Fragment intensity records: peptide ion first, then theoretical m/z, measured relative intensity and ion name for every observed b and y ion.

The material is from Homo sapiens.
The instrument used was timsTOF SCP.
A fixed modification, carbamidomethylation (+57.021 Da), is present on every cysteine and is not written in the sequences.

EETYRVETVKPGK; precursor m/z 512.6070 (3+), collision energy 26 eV
[301.1870, 51] y3
[429.2820, 33] y4
[507.3087, 68] y9²⁺
[528.3504, 52] y5
[588.8404, 37] y10²⁺
[629.3981, 21] y6
[639.3643, 31] y11²⁺
[695.3541, 100] b12²⁺
[758.4407, 34] y7
[778.3730, 19] b6

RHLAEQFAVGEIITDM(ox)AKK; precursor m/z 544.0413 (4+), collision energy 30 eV
[294.1673, 33] b2
[368.1985, 100] b6²⁺
[407.2514, 51] b3
[411.7231, 91] y7²⁺
[441.7327, 98] b7²⁺
[468.2652, 62] y8²⁺
[477.2512, 67] b8²⁺
[478.2885, 26] b4
[493.2803, 50] y4
[526.7855, 77] b9²⁺
[607.3311, 62] b5
[608.3073, 56] y5
[619.8174, 20] b11²⁺
[709.3549, 45] y6
[735.3896, 54] b6
[822.4390, 81] y7
[882.4581, 44] b7
[935.5230, 53] y8
[953.4952, 73] b8
[1064.5657, 57] y9

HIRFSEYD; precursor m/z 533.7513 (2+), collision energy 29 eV
[251.1503, 52] b2
[297.1081, 76] y2
[407.2514, 58] b3
[554.3198, 61] b4
[641.3518, 100] b5
[770.3944, 51] b6
[816.3522, 77] y6
[929.4363, 57] y7

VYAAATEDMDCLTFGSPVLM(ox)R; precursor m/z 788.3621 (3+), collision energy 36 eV
[405.2133, 31] b4
[476.2504, 59] b5
[512.2682, 69] y9²⁺
[631.3596, 41] y5
[718.3916, 32] y6
[775.4131, 100] y7
[922.4815, 33] y8
[1023.5292, 32] y9

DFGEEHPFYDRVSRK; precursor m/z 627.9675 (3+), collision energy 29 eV
[263.1026, 100] b2
[449.1667, 71] b4
[584.3171, 47] y9²⁺
[652.8466, 68] y10²⁺
[715.2682, 43] b6
[810.3999, 96] y13²⁺
[1167.6270, 31] y9

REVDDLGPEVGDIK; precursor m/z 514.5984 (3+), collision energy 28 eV
[260.1969, 36] y2
[375.2238, 33] y3
[379.2082, 100] y7²⁺
[385.2194, 42] b3
[407.7189, 65] y8²⁺
[432.2453, 97] y4
[500.2463, 42] b4
[531.3137, 46] y5
[584.2856, 44] b11²⁺
[615.2733, 83] b5
[660.3563, 43] y6
[728.3574, 41] b6
[757.4091, 42] y7
[785.3788, 29] b7
[814.4305, 49] y8
[1011.4742, 25] b9

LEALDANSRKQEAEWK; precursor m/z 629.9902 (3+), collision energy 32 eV
[314.1711, 63] b3
[333.1921, 56] y2
[462.2347, 57] y3
[542.2820, 71] b5
[638.3256, 100] y10²⁺
[731.3577, 79] y12²⁺
[823.4183, 47] y14²⁺
[887.9396, 60] y15²⁺

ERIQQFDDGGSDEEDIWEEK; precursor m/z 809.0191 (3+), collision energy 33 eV
[276.1554, 41] y2
[328.1797, 53] b5²⁺
[405.1980, 37] y3
[516.7409, 47] b8²⁺
[527.2936, 100] b4
[539.2404, 41] y8²⁺
[545.2516, 38] b9²⁺
[573.7623, 39] b10²⁺
[591.2773, 48] y4
[596.7538, 51] y9²⁺
[617.2784, 24] b11²⁺
[640.2699, 30] y10²⁺
[655.3522, 30] b5
[668.7806, 40] y11²⁺
[674.7918, 47] b12²⁺
[697.2913, 51] y12²⁺
[704.3614, 53] y5
[739.3131, 45] b13²⁺
[754.8048, 25] y13²⁺
[802.4206, 11] b6
[803.8344, 32] b14²⁺
[819.3883, 23] y6
[861.3479, 22] b15²⁺
[885.8525, 21] y15²⁺
[917.4476, 29] b7
[917.8900, 42] b16²⁺
[948.4309, 25] y7
[1010.9296, 39] b17²⁺
[1032.4745, 19] b8
[1075.4509, 34] b18²⁺
[1077.4735, 20] y8
[1089.4960, 8] b9
[1146.5175, 16] b10
[1192.5005, 32] y9
[1233.5494, 27] b11
[1336.5540, 25] y11
[1348.5764, 19] b12
[1508.6023, 17] y13

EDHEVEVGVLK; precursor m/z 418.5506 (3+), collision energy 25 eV
[416.2867, 74] y4
[511.1783, 86] b4
[610.2467, 76] b5
[739.2893, 100] b6
[994.4476, 71] b9

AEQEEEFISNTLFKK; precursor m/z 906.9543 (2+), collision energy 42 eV
[275.2078, 59] y2
[329.1456, 25] b3
[422.2762, 94] y3
[458.1881, 100] b4
[535.3602, 55] y4
[716.2733, 17] b6
[750.4509, 31] y6
[837.4828, 48] y7
[863.3417, 47] b7
[950.5670, 52] y8
[976.4258, 41] b8
[1097.6354, 21] y9